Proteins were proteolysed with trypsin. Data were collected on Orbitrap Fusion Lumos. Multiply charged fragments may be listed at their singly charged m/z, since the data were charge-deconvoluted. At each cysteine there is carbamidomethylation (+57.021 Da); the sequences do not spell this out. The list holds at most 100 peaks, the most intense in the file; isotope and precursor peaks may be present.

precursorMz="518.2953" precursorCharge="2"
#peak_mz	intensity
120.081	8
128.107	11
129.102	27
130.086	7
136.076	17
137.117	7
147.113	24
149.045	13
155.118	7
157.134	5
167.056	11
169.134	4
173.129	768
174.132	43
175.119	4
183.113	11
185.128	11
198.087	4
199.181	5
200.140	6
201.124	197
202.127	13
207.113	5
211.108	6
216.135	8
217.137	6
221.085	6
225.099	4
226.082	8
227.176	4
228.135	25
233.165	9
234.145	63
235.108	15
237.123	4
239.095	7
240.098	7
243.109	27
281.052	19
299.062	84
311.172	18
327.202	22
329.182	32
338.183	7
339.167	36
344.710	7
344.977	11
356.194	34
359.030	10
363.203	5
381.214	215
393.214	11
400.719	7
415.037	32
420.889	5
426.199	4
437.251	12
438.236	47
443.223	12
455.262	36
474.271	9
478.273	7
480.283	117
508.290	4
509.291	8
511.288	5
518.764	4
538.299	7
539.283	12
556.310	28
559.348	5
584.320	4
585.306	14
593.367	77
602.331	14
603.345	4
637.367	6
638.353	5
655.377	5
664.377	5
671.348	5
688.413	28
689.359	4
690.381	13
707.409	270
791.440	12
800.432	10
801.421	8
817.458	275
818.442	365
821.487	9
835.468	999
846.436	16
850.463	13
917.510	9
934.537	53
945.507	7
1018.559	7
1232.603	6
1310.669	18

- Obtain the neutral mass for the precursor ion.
  From (m/z − 1.00728) × 2 we get 1034.576 Da.

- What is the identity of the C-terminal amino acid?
  K = lysine.

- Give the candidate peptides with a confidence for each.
  1. TVQNLVFSK: 0.99

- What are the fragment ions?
  835.468	y7+
173.129	a2+
818.442	y7-NH3+
817.458	y7-H2O+
707.409	y6+
381.214	y3+
201.124	b2+
480.283	y4+
593.367	y5+
234.145	y2+
934.537	y8+
174.132	a2+ iso1
455.262	internal VQNL
356.194	internal QNL
329.182	b3+
556.310	b5+
243.109	internal QN
129.102	y1-H2O+
228.135	internal VQ
147.113	y1+
327.202	internal NLV
311.172	b3-H2O+
235.108	internal FS
690.381	y6-NH3+
202.127	b2+ iso1
539.283	b5-NH3+
443.223	b4+
183.113	b2-H2O+
474.271	internal NLVF
917.510	y8-NH3+
120.081	immonium F
509.291	precursor-H2O++
216.135	y2-H2O+
130.086	y1-NH3+
538.299	b5-H2O+
200.140	internal VQ-CO
637.367	b6-H2O+
655.377	b6+
207.113	internal FS-CO
363.203	y3-H2O+
638.353	b6-NH3+
426.199	b4-NH3+

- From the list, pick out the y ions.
  y1, y2, y3, y4, y5, y6, y7 and y8.